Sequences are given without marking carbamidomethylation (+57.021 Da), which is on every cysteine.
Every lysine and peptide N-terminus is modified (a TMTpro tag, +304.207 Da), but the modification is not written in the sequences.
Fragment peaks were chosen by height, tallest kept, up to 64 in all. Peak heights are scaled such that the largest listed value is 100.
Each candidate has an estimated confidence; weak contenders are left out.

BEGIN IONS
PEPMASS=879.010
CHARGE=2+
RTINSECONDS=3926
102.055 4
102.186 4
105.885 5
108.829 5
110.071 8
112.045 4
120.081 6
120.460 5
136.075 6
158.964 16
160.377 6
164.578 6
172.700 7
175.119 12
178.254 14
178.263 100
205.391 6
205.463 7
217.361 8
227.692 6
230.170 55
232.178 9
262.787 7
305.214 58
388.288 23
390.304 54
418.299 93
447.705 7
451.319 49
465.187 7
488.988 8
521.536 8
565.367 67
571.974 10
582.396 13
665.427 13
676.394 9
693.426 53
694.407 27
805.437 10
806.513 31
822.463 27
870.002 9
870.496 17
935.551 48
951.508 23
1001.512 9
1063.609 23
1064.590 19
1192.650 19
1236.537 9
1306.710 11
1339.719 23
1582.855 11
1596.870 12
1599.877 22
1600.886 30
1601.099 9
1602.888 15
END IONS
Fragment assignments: 451.319 -> y1+, 694.407 -> y3+, 822.463 -> y4+, 951.508 -> y5+, 1064.590 -> y6+, 1339.719 -> y8+, 418.299 -> b1+, 565.367 -> b2+, 693.426 -> b3+, 806.513 -> b4+, 935.551 -> b5+, 1063.609 -> b6+, 1192.650 -> b7+, 805.437 -> y4-NH3+, 676.394 -> b3-NH3+, 390.304 -> a1+, 665.427 -> a3+, 870.002 -> prec-H2O++, 870.496 -> prec-NH3++, 102.055 -> immonium E, 120.081 -> immonium F, 305.214 -> cleaved tag
Peptide: IFQLEQENK
Confidence: 0.99
Alternative assignments: none close
PTMs: only the fixed ones; Calculated monoisotopic mass: 1756.0016 Da; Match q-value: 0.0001; Species: Mus musculus; Order taken from the database: none

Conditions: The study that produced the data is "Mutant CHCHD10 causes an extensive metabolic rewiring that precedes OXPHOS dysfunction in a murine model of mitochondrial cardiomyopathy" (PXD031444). Material from Mus musculus was analysed. The protease here was trypsin. For these measurements the instrument was Orbitrap Fusion Lumos and fragmentation was done by HCD.